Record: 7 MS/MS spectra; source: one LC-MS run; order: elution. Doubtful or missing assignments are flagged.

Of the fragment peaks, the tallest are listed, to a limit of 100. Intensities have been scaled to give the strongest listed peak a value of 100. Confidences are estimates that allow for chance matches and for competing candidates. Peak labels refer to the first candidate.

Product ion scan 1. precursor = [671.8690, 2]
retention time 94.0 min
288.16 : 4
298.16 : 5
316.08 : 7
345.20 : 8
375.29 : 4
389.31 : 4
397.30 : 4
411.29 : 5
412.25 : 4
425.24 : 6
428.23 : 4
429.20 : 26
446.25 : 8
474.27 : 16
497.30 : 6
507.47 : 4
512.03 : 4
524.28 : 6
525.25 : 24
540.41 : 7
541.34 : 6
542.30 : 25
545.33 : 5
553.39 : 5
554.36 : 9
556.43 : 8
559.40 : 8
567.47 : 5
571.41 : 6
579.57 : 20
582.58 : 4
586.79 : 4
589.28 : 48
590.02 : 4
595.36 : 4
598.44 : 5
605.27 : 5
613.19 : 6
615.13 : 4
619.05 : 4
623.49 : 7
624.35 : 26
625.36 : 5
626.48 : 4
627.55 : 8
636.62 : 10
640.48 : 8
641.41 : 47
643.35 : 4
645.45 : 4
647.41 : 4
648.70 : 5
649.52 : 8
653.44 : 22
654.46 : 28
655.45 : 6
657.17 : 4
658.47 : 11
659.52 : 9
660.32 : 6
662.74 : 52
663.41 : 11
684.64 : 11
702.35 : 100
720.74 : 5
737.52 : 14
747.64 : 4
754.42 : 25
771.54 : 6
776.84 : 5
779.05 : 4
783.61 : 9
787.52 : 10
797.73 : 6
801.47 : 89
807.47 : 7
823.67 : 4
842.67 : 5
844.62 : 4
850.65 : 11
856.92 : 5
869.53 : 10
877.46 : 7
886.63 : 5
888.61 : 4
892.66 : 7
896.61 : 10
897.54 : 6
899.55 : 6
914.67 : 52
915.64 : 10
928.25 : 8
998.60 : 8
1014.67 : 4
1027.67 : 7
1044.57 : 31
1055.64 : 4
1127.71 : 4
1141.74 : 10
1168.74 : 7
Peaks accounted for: [(298.16, "b3-H2O"), (316.08, "b3"), (345.20, "y3"), (411.29, "b4-H2O"), (429.20, "b4"), (474.27, "y4"), (524.28, "b5-H2O"), (525.25, "b5-NH3"), (542.30, "b5"), (589.28, "y5"), (624.35, "b6-NH3"), (625.36, "b6-NH3 iso1"), (641.41, "b6"), (662.74, "p-H2O^2+"), (702.35, "y6"), (737.52, "b7-NH3"), (754.42, "b7"), (801.47, "y7"), (869.53, "b8"), (896.61, "y8-H2O"), (914.67, "y8"), (915.64, "y8 iso1"), (998.60, "b9"), (1027.67, "y9"), (1055.64, "b10"), (1141.74, "y10"), (1168.74, "b11")]
Ranked matches:
1) [Carbamidomethyl]-GSNLLVLDEGIR, probability 0.40
Measured neutral mass: 1341.723 Da

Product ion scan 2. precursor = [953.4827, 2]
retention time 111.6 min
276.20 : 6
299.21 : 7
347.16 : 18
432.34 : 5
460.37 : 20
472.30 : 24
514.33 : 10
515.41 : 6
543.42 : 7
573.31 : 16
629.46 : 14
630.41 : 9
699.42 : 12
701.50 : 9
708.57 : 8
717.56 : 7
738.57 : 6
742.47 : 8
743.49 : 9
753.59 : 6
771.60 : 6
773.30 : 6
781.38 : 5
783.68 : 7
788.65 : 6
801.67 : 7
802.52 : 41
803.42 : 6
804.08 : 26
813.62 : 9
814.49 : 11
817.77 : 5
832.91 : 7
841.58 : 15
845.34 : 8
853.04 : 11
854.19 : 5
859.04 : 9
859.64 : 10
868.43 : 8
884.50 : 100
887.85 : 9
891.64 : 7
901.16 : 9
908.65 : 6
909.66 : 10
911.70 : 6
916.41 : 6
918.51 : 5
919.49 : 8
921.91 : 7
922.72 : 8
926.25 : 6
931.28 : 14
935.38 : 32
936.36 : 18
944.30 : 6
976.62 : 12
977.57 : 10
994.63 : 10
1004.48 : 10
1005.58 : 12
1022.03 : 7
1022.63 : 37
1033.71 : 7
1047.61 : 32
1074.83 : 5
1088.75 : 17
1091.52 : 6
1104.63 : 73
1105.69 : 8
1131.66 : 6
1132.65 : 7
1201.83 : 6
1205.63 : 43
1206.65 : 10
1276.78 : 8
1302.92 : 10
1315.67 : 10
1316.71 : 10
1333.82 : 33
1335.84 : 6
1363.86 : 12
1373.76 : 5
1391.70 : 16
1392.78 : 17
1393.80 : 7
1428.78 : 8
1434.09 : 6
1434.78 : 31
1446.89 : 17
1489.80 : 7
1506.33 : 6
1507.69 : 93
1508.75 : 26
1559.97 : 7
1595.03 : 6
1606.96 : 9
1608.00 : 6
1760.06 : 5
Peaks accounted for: [(276.20, "b2"), (347.16, "b3"), (432.34, "a4"), (460.37, "b4"), (472.30, "y4"), (543.42, "y5"), (573.31, "b5"), (701.50, "b6"), (802.52, "b7"), (803.42, "b7 iso1"), (841.58, "b8-H2O"), (859.64, "b8"), (884.50, "y8"), (994.63, "a9"), (1005.58, "b9-NH3"), (1022.63, "b9"), (1047.61, "y9"), (1104.63, "y10"), (1105.69, "y10 iso1"), (1205.63, "y11"), (1206.65, "y11 iso1"), (1315.67, "y12-H2O"), (1316.71, "y12-NH3"), (1333.82, "y12"), (1335.84, "a12"), (1363.86, "b12"), (1428.78, "y13-H2O"), (1434.78, "b13"), (1446.89, "y13"), (1559.97, "y14"), (1760.06, "b16")]
Ranked matches:
1) [Carbamidomethyl]-FAAIIQTGYPDEAPEVK, probability 0.75
Measured neutral mass: 1904.951 Da

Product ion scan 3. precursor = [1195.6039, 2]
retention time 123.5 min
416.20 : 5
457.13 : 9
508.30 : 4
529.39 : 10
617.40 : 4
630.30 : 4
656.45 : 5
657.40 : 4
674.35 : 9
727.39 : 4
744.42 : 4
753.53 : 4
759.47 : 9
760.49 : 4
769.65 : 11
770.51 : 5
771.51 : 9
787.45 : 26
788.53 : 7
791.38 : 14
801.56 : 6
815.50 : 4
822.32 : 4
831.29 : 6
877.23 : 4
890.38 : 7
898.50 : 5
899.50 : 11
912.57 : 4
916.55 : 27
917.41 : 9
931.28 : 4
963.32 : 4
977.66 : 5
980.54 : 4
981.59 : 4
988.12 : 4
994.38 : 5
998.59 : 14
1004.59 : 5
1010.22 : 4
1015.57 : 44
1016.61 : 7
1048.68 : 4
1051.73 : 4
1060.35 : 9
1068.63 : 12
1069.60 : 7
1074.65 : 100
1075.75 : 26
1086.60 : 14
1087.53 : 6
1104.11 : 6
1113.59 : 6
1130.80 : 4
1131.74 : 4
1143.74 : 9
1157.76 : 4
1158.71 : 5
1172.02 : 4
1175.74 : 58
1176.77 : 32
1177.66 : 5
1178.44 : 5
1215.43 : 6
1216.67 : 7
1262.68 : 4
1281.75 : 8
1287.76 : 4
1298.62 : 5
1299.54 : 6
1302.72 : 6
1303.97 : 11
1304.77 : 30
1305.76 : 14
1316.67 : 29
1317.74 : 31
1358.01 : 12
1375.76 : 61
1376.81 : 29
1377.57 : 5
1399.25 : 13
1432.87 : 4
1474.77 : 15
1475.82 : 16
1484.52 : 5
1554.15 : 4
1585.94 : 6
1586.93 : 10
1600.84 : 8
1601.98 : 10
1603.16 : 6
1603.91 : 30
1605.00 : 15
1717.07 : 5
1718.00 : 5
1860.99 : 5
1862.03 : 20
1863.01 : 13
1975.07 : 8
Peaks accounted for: [(617.40, "b5"), (656.45, "b6-H2O"), (674.35, "b6"), (759.47, "a7"), (787.45, "b7"), (788.53, "b7 iso1"), (791.38, "y7"), (898.50, "b8-H2O"), (899.50, "b8-NH3"), (916.55, "b8"), (917.41, "b8 iso1"), (977.66, "y9"), (998.59, "b9-NH3"), (1015.57, "b9"), (1016.61, "b9 iso1"), (1060.35, "y20^2+"), (1068.63, "b10-H2O"), (1074.65, "y10"), (1075.75, "y10 iso1"), (1086.60, "b10"), (1087.53, "b10 iso1"), (1157.76, "y11-H2O"), (1158.71, "y11-NH3"), (1175.74, "y11"), (1176.77, "y11 iso1"), (1287.76, "y12-NH3"), (1298.62, "b12-H2O"), (1304.77, "y12"), (1305.76, "y12 iso1"), (1316.67, "b12"), (1375.76, "y13"), (1376.81, "y13 iso1"), (1474.77, "y14"), (1475.82, "y14 iso1"), (1585.94, "y15-H2O"), (1586.93, "y15-NH3"), (1603.91, "y15"), (1605.00, "y15 iso1"), (1717.07, "y16"), (1718.00, "y16 iso1")]
Ranked matches:
1) [Carbamidomethyl]-TLNAC[Carbamidomethyl]GIEVAETPSVMGETLIK, probability 0.70
Measured neutral mass: 2389.193 Da

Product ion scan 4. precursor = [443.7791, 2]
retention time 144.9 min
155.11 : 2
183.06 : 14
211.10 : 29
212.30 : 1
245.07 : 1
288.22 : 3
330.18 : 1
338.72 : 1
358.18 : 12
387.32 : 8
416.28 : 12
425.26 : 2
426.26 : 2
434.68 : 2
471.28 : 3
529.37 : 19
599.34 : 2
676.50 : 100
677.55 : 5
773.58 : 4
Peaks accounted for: nothing assigned
Ranked matches: none found
Measured neutral mass: 885.544 Da

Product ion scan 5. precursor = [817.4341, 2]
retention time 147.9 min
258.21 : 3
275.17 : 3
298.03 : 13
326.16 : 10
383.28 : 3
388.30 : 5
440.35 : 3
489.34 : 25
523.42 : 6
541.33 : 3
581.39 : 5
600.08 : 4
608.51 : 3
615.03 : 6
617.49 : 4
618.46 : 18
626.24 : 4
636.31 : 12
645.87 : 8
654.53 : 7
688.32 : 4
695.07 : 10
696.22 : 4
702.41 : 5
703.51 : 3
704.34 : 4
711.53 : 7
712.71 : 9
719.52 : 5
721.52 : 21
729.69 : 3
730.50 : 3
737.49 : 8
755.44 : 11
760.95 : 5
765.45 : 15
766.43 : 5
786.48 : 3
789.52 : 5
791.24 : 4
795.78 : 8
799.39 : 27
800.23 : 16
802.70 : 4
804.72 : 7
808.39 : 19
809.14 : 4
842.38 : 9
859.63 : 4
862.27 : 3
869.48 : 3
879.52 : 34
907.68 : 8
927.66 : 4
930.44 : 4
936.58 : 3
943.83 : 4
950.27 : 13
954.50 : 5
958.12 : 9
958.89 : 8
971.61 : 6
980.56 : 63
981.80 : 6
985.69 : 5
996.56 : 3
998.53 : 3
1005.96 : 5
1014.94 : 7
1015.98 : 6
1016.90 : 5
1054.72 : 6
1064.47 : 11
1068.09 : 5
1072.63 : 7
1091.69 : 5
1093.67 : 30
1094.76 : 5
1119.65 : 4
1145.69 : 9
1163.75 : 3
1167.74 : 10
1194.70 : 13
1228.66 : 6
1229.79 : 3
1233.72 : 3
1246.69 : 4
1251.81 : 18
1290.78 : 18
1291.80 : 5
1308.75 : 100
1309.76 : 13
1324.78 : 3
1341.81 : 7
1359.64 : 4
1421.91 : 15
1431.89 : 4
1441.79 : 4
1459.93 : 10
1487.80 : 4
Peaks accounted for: [(258.21, "y2-NH3"), (275.17, "y2"), (326.16, "b2"), (383.28, "b3"), (388.30, "y3"), (489.34, "y4"), (523.42, "b5-H2O"), (541.33, "b5"), (618.46, "y5"), (636.31, "b6-H2O"), (654.53, "b6"), (737.49, "b7-H2O"), (755.44, "b7"), (765.45, "y6"), (766.43, "y6 iso1"), (808.39, "p-H2O^2+"), (869.48, "b8"), (879.52, "y7"), (980.56, "y8"), (998.53, "b9-H2O"), (1093.67, "y9"), (1094.76, "y9 iso1"), (1145.69, "b10"), (1194.70, "y10"), (1228.66, "b11-H2O"), (1233.72, "y11-H2O"), (1246.69, "b11"), (1251.81, "y11"), (1290.78, "y12-H2O"), (1308.75, "y12"), (1309.76, "y12 iso1"), (1341.81, "b12-H2O"), (1421.91, "y13"), (1487.80, "b13")]
Ranked matches:
1) [Delta:H(2)C(2)]-WLGGTLTNFETIQK, probability 0.80
Measured neutral mass: 1632.854 Da

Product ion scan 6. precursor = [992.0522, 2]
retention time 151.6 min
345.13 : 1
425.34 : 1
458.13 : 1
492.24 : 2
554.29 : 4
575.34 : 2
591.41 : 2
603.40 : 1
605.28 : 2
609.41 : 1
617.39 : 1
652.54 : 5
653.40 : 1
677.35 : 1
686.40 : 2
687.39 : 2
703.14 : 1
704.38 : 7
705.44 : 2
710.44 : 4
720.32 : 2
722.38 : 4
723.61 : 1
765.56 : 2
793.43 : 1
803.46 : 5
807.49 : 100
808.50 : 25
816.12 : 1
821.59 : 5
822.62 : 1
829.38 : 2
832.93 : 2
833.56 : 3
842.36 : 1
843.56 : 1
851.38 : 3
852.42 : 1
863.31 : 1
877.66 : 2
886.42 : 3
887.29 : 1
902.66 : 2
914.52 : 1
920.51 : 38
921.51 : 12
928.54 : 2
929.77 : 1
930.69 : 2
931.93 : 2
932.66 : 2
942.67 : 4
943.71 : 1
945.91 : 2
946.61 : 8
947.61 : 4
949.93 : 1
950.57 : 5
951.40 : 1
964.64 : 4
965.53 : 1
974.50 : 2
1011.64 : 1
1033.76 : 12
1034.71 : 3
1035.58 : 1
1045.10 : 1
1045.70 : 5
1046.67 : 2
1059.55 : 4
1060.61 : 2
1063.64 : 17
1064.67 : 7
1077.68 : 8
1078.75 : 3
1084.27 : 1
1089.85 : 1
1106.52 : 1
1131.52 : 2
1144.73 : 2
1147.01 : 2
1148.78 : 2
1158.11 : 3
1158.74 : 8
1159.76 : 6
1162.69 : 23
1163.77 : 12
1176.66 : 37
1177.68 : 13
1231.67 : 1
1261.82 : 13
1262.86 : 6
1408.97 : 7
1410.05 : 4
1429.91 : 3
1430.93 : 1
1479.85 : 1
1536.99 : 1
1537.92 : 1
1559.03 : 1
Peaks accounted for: [(554.29, "y5"), (704.38, "b7-H2O"), (705.44, "b7-H2O iso1"), (710.44, "y7"), (722.38, "b7"), (803.46, "b8-H2O"), (807.49, "y8"), (808.50, "y8 iso1"), (821.59, "b8"), (822.62, "b8 iso1"), (920.51, "y9"), (921.51, "y9 iso1"), (932.66, "b9-H2O"), (950.57, "b9"), (951.40, "b9 iso1"), (1033.76, "y10"), (1034.71, "y10 iso1"), (1045.70, "b10-H2O"), (1046.67, "b10-H2O iso1"), (1063.64, "b10"), (1064.67, "b10 iso1"), (1144.73, "y11-H2O"), (1158.74, "b11-H2O"), (1159.76, "b11-H2O iso1"), (1162.69, "y11"), (1163.77, "y11 iso1"), (1176.66, "b11"), (1177.68, "b11 iso1"), (1261.82, "y12"), (1262.86, "y12 iso1"), (1408.97, "y13"), (1410.05, "y13 iso1"), (1429.91, "b14"), (1430.93, "b14 iso1")]
Ranked matches:
1) LVSFGAFVEILPGVEGLVH, probability 0.99
Molecular formula: C95H147N21O25
Error: +1.1 ppm
Protein: Small ribosomal subunit protein bS1 homolog (ypfD, P38494)
Measured neutral mass: 1982.090 Da
Termini: one end was not made by the enzyme
Residues the ladder does not order: L1-A6, G13-V14, E15-H19

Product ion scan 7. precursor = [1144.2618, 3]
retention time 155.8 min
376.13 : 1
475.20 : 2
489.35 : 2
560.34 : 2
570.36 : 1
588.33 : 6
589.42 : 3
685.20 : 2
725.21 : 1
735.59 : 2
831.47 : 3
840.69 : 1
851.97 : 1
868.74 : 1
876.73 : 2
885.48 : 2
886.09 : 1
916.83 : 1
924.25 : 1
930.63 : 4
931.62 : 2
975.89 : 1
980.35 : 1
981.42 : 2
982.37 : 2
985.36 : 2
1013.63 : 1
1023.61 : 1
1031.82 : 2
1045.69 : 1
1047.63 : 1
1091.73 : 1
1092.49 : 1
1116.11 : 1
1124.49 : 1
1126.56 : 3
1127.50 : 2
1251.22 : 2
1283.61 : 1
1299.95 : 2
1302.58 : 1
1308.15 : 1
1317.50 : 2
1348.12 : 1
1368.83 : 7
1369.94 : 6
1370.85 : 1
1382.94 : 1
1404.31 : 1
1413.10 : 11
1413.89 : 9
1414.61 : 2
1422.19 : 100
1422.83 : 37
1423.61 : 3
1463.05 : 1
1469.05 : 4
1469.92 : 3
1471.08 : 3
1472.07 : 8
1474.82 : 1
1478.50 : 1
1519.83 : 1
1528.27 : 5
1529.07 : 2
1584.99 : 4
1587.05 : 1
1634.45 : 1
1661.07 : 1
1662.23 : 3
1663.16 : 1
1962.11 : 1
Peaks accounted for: [(489.35, "b4"), (588.33, "b5"), (930.63, "y8"), (931.62, "y8 iso1"), (981.42, "b16^2+"), (1368.83, "y12"), (1369.94, "y12 iso1"), (1422.19, "y24^2+ or b24^2+"), (1472.07, "y25^2+"), (1528.27, "y26^2+")]
Ranked matches:
1) FDILVPITEFDRDVWN[Deamidated]TPNNIVNQLSELK, probability 0.85
Molecular formula: C156H240N38O49
Error: +5.2 ppm
Protein: D-alanyl carrier protein (dltC, P39579)
Measured neutral mass: 3429.764 Da
Residues the ladder does not order: F1-I3, P6-N16, P18-I21, V22-K29

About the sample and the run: This sample is of Bacillus subtilis subsp. subtilis str. 168 origin. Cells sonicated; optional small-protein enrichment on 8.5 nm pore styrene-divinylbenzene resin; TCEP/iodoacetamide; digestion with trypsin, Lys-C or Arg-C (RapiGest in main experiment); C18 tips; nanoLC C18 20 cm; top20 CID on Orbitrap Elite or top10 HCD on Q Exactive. The sample: strain: 168 trp+; material: cells; extract: trypsin digest; method: LTQ Orbitrap Elite, CID. The peptides result from digestion with trypsin. Method used for fragmentation: CID. Fragment m/z values are accurate only to about 0.5.